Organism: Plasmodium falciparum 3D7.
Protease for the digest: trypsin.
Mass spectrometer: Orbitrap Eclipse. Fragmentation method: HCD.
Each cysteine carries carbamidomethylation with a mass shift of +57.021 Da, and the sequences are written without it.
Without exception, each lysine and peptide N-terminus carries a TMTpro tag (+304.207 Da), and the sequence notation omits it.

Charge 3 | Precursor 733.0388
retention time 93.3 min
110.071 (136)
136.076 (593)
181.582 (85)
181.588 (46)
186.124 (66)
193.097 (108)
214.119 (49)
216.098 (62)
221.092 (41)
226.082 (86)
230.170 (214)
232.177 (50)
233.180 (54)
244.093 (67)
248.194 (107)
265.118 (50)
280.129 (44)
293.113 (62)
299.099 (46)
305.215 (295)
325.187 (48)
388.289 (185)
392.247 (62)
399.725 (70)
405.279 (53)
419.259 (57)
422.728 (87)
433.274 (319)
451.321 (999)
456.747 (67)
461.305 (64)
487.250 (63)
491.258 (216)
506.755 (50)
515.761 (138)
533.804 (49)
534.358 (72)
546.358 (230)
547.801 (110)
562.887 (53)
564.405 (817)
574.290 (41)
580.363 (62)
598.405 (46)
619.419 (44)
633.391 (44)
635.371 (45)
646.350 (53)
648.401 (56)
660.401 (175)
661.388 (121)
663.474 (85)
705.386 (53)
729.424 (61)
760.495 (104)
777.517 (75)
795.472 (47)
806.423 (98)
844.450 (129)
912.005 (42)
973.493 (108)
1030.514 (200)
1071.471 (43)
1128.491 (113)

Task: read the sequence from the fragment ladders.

The precursor's neutral mass is 2196.095 Da, given m/z 733.0388 and charge 3+.

y ions in order from the C-terminus, measured from water plus a proton (19.018):
y1 451.321: +432.303 = K(+304.21)
y2 564.405: +113.084 = L/I
y3 663.474: +99.069 = V
y4 777.517: +114.043 = N
Between the last y ion and the whole peptide (MH+): 1419.58 = a stretch that the mass alone does not identify

The b-ion series, read from the N-terminus, with a start of 1.007 (one proton):
b1 433.274: +432.267 = Q with the terminal +304.21
b2 546.358: +113.084 = L/I
b3 660.401: +114.043 = N
b? 1071.471: +411.070 = a stretch that the mass alone does not identify
b? 1128.491: +57.020 = G

b 1128.491 plus y 777.517 differs from the neutral mass plus two protons by 292.10 = maybe E + Y; order not shown

Together the steps give QLN[gap 411.070]G[gap 292.10]NVLK, with each open stretch written as its mass. Each L may be isoleucine.

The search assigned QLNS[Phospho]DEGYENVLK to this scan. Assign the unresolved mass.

The gap of 411.070 is S[Phospho]DE, calculated 411.068.
The gap of 292.10 is YE, calculated 292.106.
The whole peptide comes to 2196.096 Da, against 2196.095 measured.

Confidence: 99%
What each peak is:
| m/z | ion |
|---|---|
| 451.321 | y(1) |
| 564.405 | y(2) |
| 663.474 | y(3) |
| 777.517 | y(4) |
| 433.274 | b(1) |
| 546.358 | b(2) |
| 660.401 | b(3) |
| 1071.471 | b(6) |
| 1128.491 | b(7) |
| 760.495 | y(4)-17 |
| 729.424 | b(4)-98 |
| 844.450 | b(5)-98 |
| 973.493 | b(6)-98 |
| 1030.514 | b(7)-98 |
| 405.279 | a(1) |
| 186.124 | internal NV-28 |
| 193.097 | internal GY-28 |
| 214.119 | internal NV |
| 216.098 | internal EN-28 |
| 221.092 | internal GY |
| 226.082 | internal EN-18 |
| 244.093 | internal EN |
| 265.118 | internal YE-28 |
| 293.113 | internal YE |
| 136.076 | imm Y |
| 305.215 | tag ion |